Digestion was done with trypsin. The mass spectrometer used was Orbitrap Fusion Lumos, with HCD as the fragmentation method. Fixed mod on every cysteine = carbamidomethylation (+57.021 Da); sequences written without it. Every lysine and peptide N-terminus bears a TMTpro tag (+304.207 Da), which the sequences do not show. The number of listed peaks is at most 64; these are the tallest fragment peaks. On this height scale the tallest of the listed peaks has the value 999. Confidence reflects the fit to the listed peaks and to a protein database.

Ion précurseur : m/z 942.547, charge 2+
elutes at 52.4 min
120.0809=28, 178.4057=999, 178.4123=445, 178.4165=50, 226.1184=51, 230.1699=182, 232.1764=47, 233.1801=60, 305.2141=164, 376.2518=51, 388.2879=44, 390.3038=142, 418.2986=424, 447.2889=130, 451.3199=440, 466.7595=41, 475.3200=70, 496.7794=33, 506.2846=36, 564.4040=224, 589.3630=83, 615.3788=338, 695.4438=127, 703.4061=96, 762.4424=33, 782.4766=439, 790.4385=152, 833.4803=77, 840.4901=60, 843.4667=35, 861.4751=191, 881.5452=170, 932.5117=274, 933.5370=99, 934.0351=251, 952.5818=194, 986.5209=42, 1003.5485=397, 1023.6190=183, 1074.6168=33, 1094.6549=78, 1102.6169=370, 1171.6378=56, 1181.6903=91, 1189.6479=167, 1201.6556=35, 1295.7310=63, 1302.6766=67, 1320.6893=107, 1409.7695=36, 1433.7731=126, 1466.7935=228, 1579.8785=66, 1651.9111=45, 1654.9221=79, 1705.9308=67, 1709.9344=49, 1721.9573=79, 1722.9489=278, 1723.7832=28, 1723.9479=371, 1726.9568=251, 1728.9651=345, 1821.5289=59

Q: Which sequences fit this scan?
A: IGNNSAAAVSMLK
Certainty: almost certain, 99%

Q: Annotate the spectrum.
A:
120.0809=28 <unassigned>, 178.4057=999 <unassigned>, 178.4123=445 <unassigned>, 178.4165=50 <unassigned>, 226.1184=51 <unassigned>, 230.1699=182 <unassigned>, 232.1764=47 <unassigned>, 233.1801=60 <unassigned>, 305.2141=164 <whole tag>, 376.2518=51 <unassigned>, 388.2879=44 <unassigned>, 390.3038=142 <a1>, 418.2986=424 <b1>, 447.2889=130 <unassigned>, 451.3199=440 <y1>, 466.7595=41 <unassigned>, 475.3200=70 <b2>, 496.7794=33 <unassigned>, 506.2846=36 <unassigned>, 564.4040=224 <y2>, 589.3630=83 <b3>, 615.3788=338 <unassigned>, 695.4438=127 <y3>, 703.4061=96 <b4>, 762.4424=33 <a5>, 782.4766=439 <y4>, 790.4385=152 <b5>, 833.4803=77 <a6>, 840.4901=60 <unassigned>, 843.4667=35 <b6-H2O>, 861.4751=191 <b6>, 881.5452=170 <y5>, 932.5117=274 <b7>, 933.5370=99 <precursor-H2O++>, 934.0351=251 <precursor-NH3++>, 952.5818=194 <y6>, 986.5209=42 <b8-NH3>, 1003.5485=397 <b8>, 1023.6190=183 <y7>, 1074.6168=33 <a9>, 1094.6549=78 <y8>, 1102.6169=370 <b9>, 1171.6378=56 <b10-H2O>, 1181.6903=91 <y9>, 1189.6479=167 <b10>, 1201.6556=35 <unassigned>, 1295.7310=63 <y10>, 1302.6766=67 <b11-H2O>, 1320.6893=107 <b11>, 1409.7695=36 <y11>, 1433.7731=126 <b12>, 1466.7935=228 <y12>, 1579.8785=66 <unassigned>, 1651.9111=45 <unassigned>, 1654.9221=79 <unassigned>, 1705.9308=67 <unassigned>, 1709.9344=49 <unassigned>, 1721.9573=79 <unassigned>, 1722.9489=278 <unassigned>, 1723.7832=28 <unassigned>, 1723.9479=371 <unassigned>, 1726.9568=251 <unassigned>, 1728.9651=345 <unassigned>, 1821.5289=59 <unassigned>

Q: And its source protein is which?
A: Proteasome subunit alpha type-4 (PSMA4, P25789), residues 164 to 176.

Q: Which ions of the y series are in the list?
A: y1, y2, y3, y4, y5, y6, y7, y8, y9, y10, y11 and y12.